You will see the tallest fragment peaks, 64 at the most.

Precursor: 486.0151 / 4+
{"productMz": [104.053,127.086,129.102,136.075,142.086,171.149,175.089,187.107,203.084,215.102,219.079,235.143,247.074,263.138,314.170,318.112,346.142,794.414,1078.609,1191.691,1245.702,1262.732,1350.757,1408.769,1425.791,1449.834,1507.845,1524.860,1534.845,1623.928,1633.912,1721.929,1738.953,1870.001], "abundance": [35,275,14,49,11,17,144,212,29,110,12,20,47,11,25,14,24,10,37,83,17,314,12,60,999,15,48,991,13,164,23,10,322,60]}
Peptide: AMDVVYALKRQGRTLYG - firm, 99%
Mods: none; Formula: C86H141N25O24S; Theoretical neutral mass: 1940.0302 Da; Error: +0.6 ppm; Backbone bonds with an ion: 9 of 16; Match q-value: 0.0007; Stretches of unproven order: K9-R10, Q11-G17
Ion assignments: {"104.053": "immonium M", "136.075": "immonium Y", "175.089": "a2", "187.107": "int DV-CO", "203.084": "b2", "215.102": "int DV", "219.079": "int MD-CO", "235.143": "int VY-CO", "247.074": "int MD", "263.138": "int VY", "314.170": "int DVV", "318.112": "b3", "346.142": "int MDV", "794.414": "y7", "1078.609": "y9", "1191.691": "y10", "1245.702": "y11-NH3", "1262.732": "y11", "1408.769": "y12-NH3", "1425.791": "y12", "1507.845": "y13-NH3", "1524.860": "y13", "1623.928": "y14", "1721.929": "y15-NH3", "1738.953": "y15", "1870.001": "y16"}

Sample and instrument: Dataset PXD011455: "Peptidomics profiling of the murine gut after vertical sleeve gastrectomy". Organism of origin: Mus musculus. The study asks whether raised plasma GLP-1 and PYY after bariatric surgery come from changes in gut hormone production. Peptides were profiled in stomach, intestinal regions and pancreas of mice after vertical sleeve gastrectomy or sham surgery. Sample conditions: extract: 80% acetonitrile supernatant, HLB solid phase extraction, reduced and alkylated peptides. The spectra come from peptides that were not subjected to protease digestion. Analysis was carried out on Q Exactive.